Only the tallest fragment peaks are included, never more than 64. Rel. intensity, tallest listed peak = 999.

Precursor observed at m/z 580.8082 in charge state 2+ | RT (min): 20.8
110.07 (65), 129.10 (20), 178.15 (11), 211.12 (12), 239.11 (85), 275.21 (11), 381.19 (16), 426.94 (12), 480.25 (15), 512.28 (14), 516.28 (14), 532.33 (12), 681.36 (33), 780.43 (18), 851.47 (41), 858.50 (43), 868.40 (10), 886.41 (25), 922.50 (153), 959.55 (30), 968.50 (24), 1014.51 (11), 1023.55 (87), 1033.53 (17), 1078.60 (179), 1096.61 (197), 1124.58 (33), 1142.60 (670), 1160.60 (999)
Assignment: HTAAVSTAM(+15.99)KK 0.99
Molecular formula: C48H85N15O16S
Precursor error: -0.1 ppm
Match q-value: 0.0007
From protein: Adenine DNA glycosylase (MUTYH, Q9UIF7)
Position in protein: 479-489
Fragment ions:
110.07	H immonium
129.10	y1-18
211.12	a2
239.11	b2
275.21	y2
381.19	b4
480.25	b5
512.28	y10^2+
681.36	y6
780.43	y7
851.47	y8
858.50	y9-64
868.40	b9-18
886.41	b9
922.50	y9
959.55	y10-64
1014.51	b10
1023.55	y10
1160.60	prec

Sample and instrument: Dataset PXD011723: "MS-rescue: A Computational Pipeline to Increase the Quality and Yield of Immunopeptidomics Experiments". Sample origin: Homo sapiens. Sample details: strain: Jurkat; material: cells; health: T-cell acute lymphoblastic leukemia; treatment: lysis with sodium deoxycholate; dose: 0.25% (w/v); extract: HLA class I immunoprecipitation (W6/32); fraction: pooled even fractions. Measurement was carried out with no protease digestion. MS instrument: Orbitrap Fusion Lumos.